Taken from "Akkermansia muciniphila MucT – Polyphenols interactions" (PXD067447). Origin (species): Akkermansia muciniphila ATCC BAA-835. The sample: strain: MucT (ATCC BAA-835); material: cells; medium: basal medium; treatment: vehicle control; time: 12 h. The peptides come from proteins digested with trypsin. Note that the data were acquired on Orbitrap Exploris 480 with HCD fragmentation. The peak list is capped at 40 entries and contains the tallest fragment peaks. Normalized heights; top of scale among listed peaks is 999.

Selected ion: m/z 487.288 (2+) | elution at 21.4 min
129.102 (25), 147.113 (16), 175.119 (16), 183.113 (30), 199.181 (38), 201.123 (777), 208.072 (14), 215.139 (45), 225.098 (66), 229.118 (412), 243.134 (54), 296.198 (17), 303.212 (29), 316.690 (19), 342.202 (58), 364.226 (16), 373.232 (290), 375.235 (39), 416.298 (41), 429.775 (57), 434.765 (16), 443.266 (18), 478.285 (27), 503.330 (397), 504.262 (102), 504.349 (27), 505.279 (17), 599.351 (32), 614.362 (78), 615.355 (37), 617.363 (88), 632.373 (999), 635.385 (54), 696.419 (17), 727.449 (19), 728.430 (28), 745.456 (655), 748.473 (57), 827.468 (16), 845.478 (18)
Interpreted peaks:
- y1 +K, 147.113
- y2 +R, 303.212
- y3 +I, 416.298
- y4 +S, 503.330
- y5 +E, 632.373
- y5(2+), 316.690
- y6 +I, 745.456
- y6(2+), 373.232
- y7(2+) +L, 429.775
- b2 +DL, 229.118
- b3 +I, 342.202
- b7, 827.468
- y1-H2O, 129.102
- y5-H2O, 614.362
- y6-H2O, 727.449
- y6-NH3, 728.430
- y6-H2O(2+), 364.226
- a2, 201.123
- precursor-H2O(2+), 478.285
- int(IE-CO), 215.139
- int(IE), 243.134
Leading candidate: DLIESIRK, probability 0.99
Calculated monoisotopic mass: 972.5604 Da
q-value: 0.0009
Protein match: Uncharacterized protein (Amuc_1473, B2UL22)
Protein positions: 61-68
Taxon: Akkermansia muciniphila
Neutral mass: 972.561 Da
Order not shown by the fragments: none